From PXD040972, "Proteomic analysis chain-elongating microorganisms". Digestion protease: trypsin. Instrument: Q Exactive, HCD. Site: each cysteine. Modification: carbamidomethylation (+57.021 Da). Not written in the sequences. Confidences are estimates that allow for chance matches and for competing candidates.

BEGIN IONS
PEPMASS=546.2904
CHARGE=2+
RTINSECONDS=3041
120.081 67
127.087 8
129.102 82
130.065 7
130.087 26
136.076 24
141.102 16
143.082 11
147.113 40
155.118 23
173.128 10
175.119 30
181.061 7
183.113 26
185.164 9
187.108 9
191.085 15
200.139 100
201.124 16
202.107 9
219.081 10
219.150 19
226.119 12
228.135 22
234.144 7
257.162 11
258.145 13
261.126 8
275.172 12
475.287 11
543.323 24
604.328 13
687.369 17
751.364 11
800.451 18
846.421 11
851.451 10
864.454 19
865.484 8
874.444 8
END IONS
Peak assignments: y1 147.113 | y2 275.172 | y4 475.287 | y5 604.328 | y6 751.364 | y7 864.454 | b2 228.135 | y1-H2O 129.102 | y1-NH3 130.087 | y2-H2O 257.162 | y2-NH3 258.145 | y6-CH4SO 687.369 | y7-CH4SO 800.451 | a2 200.139
Leading candidate: NILM(+15.99)ESLQK
Match probability: 99%
Modified residues: oxidation on M4
Molecular formula: C46H82N12O16S
Calculated monoisotopic mass: 1090.5692 Da
Mass error: -2.7 ppm
Matched intensity: 49%
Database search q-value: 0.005
Precursor neutral mass: 1090.566 Da